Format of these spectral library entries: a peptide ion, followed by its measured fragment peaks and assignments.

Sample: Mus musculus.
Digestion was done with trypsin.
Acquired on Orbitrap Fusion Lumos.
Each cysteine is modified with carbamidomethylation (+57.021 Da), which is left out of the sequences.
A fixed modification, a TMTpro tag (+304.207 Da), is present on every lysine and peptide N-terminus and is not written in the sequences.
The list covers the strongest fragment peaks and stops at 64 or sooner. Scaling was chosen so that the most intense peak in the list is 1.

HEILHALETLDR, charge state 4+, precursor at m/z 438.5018
mz 102.056 intensity 0.106 imm(E)
mz 109.483 intensity 0.045
mz 110.072 intensity 1.000 imm(H)
mz 120.081 intensity 0.080
mz 136.077 intensity 0.114
mz 157.134 intensity 0.057
mz 171.078 intensity 0.083
mz 173.685 intensity 0.045
mz 175.120 intensity 0.342 y1
mz 187.145 intensity 0.049 internal-TL-28
mz 207.643 intensity 0.277
mz 215.141 intensity 0.046 internal-TL
mz 221.642 intensity 0.088 b1^2
mz 230.172 intensity 0.054
mz 232.251 intensity 0.052
mz 251.152 intensity 0.048 internal-LH
mz 273.121 intensity 0.062 y2-17
mz 286.164 intensity 0.173 b2^2
mz 290.145 intensity 0.058 y2
mz 302.857 intensity 0.087
mz 305.216 intensity 0.136 whole tag
mz 312.187 intensity 0.051 b5^3
mz 328.707 intensity 0.093
mz 342.706 intensity 0.141 b3^2
mz 364.229 intensity 0.052
mz 364.858 intensity 0.046
mz 399.250 intensity 0.051 b4^2
mz 403.232 intensity 0.055 y3
mz 418.300 intensity 0.052
mz 420.235 intensity 0.045
mz 433.730 intensity 0.055
mz 434.260 intensity 0.131
mz 442.275 intensity 0.129 b1
mz 453.782 intensity 0.085
mz 477.263 intensity 0.073
mz 504.282 intensity 0.136 y4
mz 521.291 intensity 0.085
mz 567.306 intensity 0.042
mz 571.318 intensity 0.198 b2
mz 588.420 intensity 0.049
mz 592.290 intensity 0.395
mz 593.302 intensity 0.083
mz 615.313 intensity 0.110 y5-18
mz 622.342 intensity 0.123
mz 633.323 intensity 0.096 y5
mz 650.333 intensity 0.438
mz 684.405 intensity 0.212 b3
mz 685.392 intensity 0.061
mz 714.462 intensity 0.055
mz 719.482 intensity 0.055
mz 720.482 intensity 0.184
mz 746.416 intensity 0.064 y6
mz 763.422 intensity 0.142
mz 774.406 intensity 0.049
mz 797.493 intensity 0.194 b4
mz 798.487 intensity 0.072
mz 817.449 intensity 0.090 y7
mz 1182.521 intensity 0.045
Conf.: confident